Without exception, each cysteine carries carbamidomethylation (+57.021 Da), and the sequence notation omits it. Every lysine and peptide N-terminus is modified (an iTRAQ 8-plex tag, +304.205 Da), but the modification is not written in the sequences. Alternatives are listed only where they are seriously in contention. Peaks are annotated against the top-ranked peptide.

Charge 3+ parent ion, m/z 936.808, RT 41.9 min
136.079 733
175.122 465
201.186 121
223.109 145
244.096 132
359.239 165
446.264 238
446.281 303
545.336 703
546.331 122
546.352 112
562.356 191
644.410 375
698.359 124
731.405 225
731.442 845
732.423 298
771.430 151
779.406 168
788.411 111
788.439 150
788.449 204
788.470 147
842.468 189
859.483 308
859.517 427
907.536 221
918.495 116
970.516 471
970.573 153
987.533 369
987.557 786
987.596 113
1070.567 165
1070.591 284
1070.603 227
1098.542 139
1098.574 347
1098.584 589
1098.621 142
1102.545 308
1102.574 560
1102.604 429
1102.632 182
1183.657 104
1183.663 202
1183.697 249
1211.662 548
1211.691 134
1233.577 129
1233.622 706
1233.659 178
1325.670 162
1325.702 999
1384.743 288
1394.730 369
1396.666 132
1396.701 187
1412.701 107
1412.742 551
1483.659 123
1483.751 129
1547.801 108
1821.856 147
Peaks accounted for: y1 +R = 175.12, y3 +AI = 359.24, y4 +S = 446.26, y5 +V = 545.34, y6 +V = 644.41, y7 +S = 731.44, y8 +Q = 859.48, y9 +Q = 987.56, y10 +D = 1102.57, y11 +M = 1233.62, y12 +Y = 1396.70, b2 +TR = 562.36, b4 +PE = 788.45, b6 +FY = 1098.58, b7 +L = 1211.66, b8 +N = 1325.70, b9 +S = 1412.74, b10++ +Y = 788.41, b12 +MD = 1821.86, y8-NH3 = 842.47, y9-NH3 = 970.52, b4-NH3 = 771.43, b5-NH3 = 918.50, b9-H2O = 1394.73, b9-NH3++ = 698.36, b10-H2O++ = 779.41, a6 = 1070.59, a9 = 1384.74, imm. Y = 136.08
Putative peptide: TRPEFYLNSYMDQQSVVSAIR
Confidence: secure, 99%
Chemical formula: C117[13C]7H194N33[15N]O38S | Theoretical neutral mass: 2807.4219 Da | Bonds covered: 16 of 20 | Observed mass: 2807.402 Da | Order not shown by the fragments: T1-R2, P3-E4, F5-Y6, A19-I20

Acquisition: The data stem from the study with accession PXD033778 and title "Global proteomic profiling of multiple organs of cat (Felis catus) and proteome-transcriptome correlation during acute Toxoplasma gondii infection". The sample derives from Felis catus. Proteolysis: trypsin. Acquisition instrument: TripleTOF 5600.